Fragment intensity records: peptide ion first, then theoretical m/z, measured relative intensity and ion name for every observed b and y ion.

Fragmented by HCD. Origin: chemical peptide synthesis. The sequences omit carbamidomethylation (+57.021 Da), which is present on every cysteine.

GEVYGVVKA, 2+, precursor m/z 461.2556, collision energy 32
[187.071,100] (b2+)
[218.150,70] (y2+)
[636.372,70] (y6+)
[473.308,58] (y5+)
[317.218,34] (y3+)
[735.440,27] (y7+)
[286.140,25] (b3+)
[416.287,7] (y4+)
[318.689,4] (y6++)
[368.224,2] (y7++)
[449.203,2] (b4+)
[506.225,2] (b5+)
[605.293,2] (b6+)

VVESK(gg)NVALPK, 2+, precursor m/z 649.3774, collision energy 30
[244.166,100] (y2+)
[1099.611,47] (y9+)
[199.144,38] (b2+)
[970.568,31] (y8+)
[357.250,15] (y3+)
[599.843,14] (y10++)
[641.398,14] (y6+)
[1054.589,14] (b9+)
[428.287,13] (y4+)
[147.113,12] (y1+)
[485.788,10] (y8++)
[550.309,9] (y9++)
[883.536,9] (y7+)
[328.187,6] (b3+)
[941.505,6] (b8+)
[527.355,4] (y5+)
[771.400,4] (b6+)
[870.468,4] (b7+)
[1198.679,3] (y10+)
[415.219,2] (b4+)
[442.272,2] (y7++)
[657.357,2] (b5+)

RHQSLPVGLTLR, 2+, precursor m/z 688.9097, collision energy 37
[175.119,100] (y1+)
[1220.711,49] (y11+)
[622.342,43] (b5+)
[755.477,41] (y7+)
[1083.652,40] (y10+)
[955.594,37] (y9+)
[875.485,36] (b8+)
[288.203,24] (y2+)
[438.246,19] (b8++)
[988.569,17] (b9+)
[868.561,13] (y8+)
[1089.616,13] (b10+)
[818.463,10] (b7+)
[1202.700,10] (b11+)
[409.735,9] (b7++)
[360.201,8] (b6++)
[610.859,8] (y11++)
[294.167,7] (b2+)
[494.788,7] (b9++)
[545.312,7] (b10++)
[422.226,5] (b3+)
[509.258,5] (b4+)
[719.395,5] (b6+)

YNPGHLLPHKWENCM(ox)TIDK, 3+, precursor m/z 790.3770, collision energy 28
[1046.509,100] (y17++)
[278.114,65] (b2+)
[787.858,50] (y12++)
[844.400,30] (y13++)
[579.314,25] (b10++)
[670.802,25] (y10++)
[1212.502,25] (y9+)
[262.140,20] (y2+)
[900.942,20] (y14++)
[969.472,20] (y15++)
[997.982,20] (y16++)
[147.113,15] (y1+)
[795.415,15] (b7+)
[1026.423,15] (y8+)
[569.247,10] (b5+)
[682.331,10] (b6+)
[897.380,10] (y7+)
[1029.526,10] (b9+)
[736.875,5] (b12++)
[739.332,5] (y11++)

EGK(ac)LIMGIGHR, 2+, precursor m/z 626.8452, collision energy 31
[670.345,100] (y6+)
[783.429,89] (y7+)
[357.177,65] (b3+)
[896.513,60] (y8+)
[539.305,51] (y5+)
[369.199,27] (y3+)
[175.119,23] (y1+)
[470.261,19] (b4+)
[312.178,5] (y2+)
[482.283,4] (y4+)
[583.345,4] (b5+)

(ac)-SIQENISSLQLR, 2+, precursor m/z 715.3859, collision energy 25
[703.410,100] (y6+)
[1059.579,44] (y9+)
[930.537,43] (y8+)
[727.362,37] (b6+)
[371.193,29] (b3+)
[616.378,27] (y5+)
[416.262,24] (y3+)
[816.494,23] (y7+)
[500.235,22] (b4+)
[614.278,18] (b5+)
[288.203,15] (y2+)
[594.323,14] (y10++)
[1187.638,13] (y10+)
[175.119,10] (y1+)
[529.346,10] (y4+)
[243.134,9] (b2+)
[650.865,8] (y11++)
[814.394,5] (b7+)
[1255.653,1] (b11+)

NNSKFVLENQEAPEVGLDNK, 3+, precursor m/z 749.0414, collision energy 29
[871.452,100] (y8+)
[436.230,37] (y8++)
[942.489,36] (y9+)
[1071.532,23] (y10+)
[645.357,22] (y6+)
[546.288,20] (y5+)
[690.357,18] (b6+)
[932.484,16] (b8+)
[229.093,14] (b2+)
[261.156,13] (y2+)
[803.441,13] (b7+)
[587.796,12] (b10++)
[652.318,11] (b11++)
[376.183,9] (y3+)
[591.289,8] (b5+)
[147.113,7] (y1+)
[774.399,6] (y7+)
[1046.526,6] (b9+)
[471.748,5] (y9++)
[489.267,5] (y4+)
[523.767,5] (b9++)
[721.842,5] (y13++)
[1374.665,5] (b12+)
[316.125,4] (b3+)
[444.220,3] (b4+)
[466.745,3] (b8++)
[1199.590,3] (y11+)
[1303.628,3] (b11+)
[687.836,2] (b12++)
[1313.633,2] (y12+)

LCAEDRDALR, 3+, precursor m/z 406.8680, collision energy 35
[553.256,100] (y9++)
[473.241,67] (y8++)
[175.119,45] (y1+)
[315.688,38] (y5++)
[373.201,36] (y6++)
[359.240,28] (y3+)
[474.267,13] (y4+)
[437.723,10] (y7++)
[931.394,6] (b8+)
[274.122,4] (b2+)
[288.203,4] (y2+)

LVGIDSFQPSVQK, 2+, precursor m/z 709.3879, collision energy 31
[558.325,100] (y5+)
[1035.510,84] (y9+)
[1205.616,84] (y11+)
[270.181,47] (b3+)
[213.160,42] (b2+)
[920.484,32] (y8+)
[833.452,18] (y7+)
[686.383,12] (y6+)
[147.113,10] (y1+)
[275.171,10] (y2+)
[1148.595,9] (y10+)
[374.240,5] (y3+)
[383.265,4] (b4+)
[461.272,4] (y4+)
[1304.684,4] (y12+)
[498.292,3] (b5+)
[652.846,3] (y12++)
[860.451,3] (b8+)

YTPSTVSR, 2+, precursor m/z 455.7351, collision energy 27
[323.680,100] (y6++)
[646.352,79] (y6+)
[265.118,17] (b2+)
[549.299,14] (y5+)
[462.267,8] (y4+)
[374.203,4] (y7++)
[361.219,2] (y3+)
[747.400,2] (y7+)

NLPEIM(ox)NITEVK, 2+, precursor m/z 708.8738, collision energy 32
[595.310,100] (y10++)
[1189.613,35] (y10+)
[246.181,18] (y2+)
[963.518,18] (y8+)
[228.134,15] (b2+)
[850.434,14] (y7+)
[147.113,13] (y1+)
[476.271,11] (y4+)
[703.398,11] (y6+)
[714.349,10] (b6+)
[1092.561,9] (y9+)
[375.224,5] (y3+)
[589.356,4] (y5+)
[325.187,3] (b3+)
[482.263,3] (y8++)
[651.852,2] (y11++)

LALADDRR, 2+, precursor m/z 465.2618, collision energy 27
[331.220,100] (y2+)
[373.201,55] (y6++)
[185.128,51] (b2+)
[408.720,44] (y7++)
[175.119,32] (y1+)
[599.304,32] (b6+)
[298.213,23] (b3+)
[446.247,21] (y3+)
[484.277,12] (b5+)
[632.311,11] (y5+)
[755.405,10] (b7+)
[316.659,9] (y5++)
[561.274,9] (y4+)
[369.250,8] (b4+)
[745.395,7] (y6+)
[281.141,5] (y4++)
[816.432,2] (y7+)